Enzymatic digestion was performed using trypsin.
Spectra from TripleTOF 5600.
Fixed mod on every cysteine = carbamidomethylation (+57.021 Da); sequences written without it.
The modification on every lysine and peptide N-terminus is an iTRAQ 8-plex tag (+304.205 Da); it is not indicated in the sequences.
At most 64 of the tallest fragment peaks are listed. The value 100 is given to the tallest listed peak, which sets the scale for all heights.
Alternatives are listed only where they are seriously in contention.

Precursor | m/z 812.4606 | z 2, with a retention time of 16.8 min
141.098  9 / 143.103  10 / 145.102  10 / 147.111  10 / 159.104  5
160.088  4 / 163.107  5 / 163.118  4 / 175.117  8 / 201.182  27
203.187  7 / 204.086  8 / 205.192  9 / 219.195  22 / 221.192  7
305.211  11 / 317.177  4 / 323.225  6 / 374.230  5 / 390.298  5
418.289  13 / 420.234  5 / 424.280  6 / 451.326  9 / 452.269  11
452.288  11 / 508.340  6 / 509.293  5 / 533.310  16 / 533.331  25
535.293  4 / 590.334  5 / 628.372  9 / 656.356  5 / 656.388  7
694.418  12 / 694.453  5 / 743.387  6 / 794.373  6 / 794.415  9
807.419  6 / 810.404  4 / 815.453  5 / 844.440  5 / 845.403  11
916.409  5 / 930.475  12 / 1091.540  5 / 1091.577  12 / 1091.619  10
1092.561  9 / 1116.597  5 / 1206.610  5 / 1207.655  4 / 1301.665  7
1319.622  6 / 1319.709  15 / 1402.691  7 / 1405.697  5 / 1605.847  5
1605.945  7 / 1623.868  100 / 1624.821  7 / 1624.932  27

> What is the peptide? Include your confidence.
IDGPQDWGK
Est. probability: 99%

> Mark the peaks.
y1 (451.326), y2 (508.340), y3 (694.418), y7 (1091.577), y8 (1206.610), b1 (418.289), b2 (533.331), b3 (590.334), b5 (815.453), b6 (930.475), a1 (390.298), tag ion (305.211)

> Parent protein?
isoamylase (Ahy_A07g033472, A0A445C9C7), residues 187 to 195; the same sequence is also encoded elsewhere (other genes: 1).

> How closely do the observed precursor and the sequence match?
The m/z should be 812.4512 in theory, so the error is +11.6 ppm.